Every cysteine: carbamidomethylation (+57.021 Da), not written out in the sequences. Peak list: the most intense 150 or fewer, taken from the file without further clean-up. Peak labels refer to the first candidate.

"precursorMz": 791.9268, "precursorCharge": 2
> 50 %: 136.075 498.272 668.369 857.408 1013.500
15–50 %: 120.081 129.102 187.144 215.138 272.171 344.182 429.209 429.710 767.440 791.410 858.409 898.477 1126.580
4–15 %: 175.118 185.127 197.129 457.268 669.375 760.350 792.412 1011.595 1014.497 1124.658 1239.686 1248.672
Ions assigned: 175.118 is y1 +R; 272.171 is y2 +P; 498.272 is y4 +PE; 668.369 is y6 +GI; 767.440 is y7 +V; 898.477 is y8 +M; 1013.500 is y9 +D; 1126.580 is y10 +L; 1239.686 is y11 +L; 215.138 is b2 +TL; 344.182 is b3 +E; 457.268 is b4 +L; 197.129 is b2-H2O; 187.144 is a2; 669.375 is y6 iso1; 1014.497 is y9 iso1
Putative peptide: TLELLDMVGIPEPR (99%)
Theoretical neutral mass: 1581.8436 Da
Precursor mass error: -2.9 ppm
Bond coverage: 10 of 13
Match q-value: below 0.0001
Protein's organism: Pseudomonas putida
Residues the ladder does not order: T1-L2, G9-I10, P11-E12

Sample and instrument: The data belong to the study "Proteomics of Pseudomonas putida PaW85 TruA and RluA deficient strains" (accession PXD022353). Species: Pseudomonas putida KT2440. Sample details: strain: PaW85 (KT2440 isogenic); material: whole cells; genotype: rluA deletion; medium: M9 glucose + casamino acids; time: mid-log phase. Protein cleavage by trypsin. Note that the instrument was LTQ Orbitrap XL.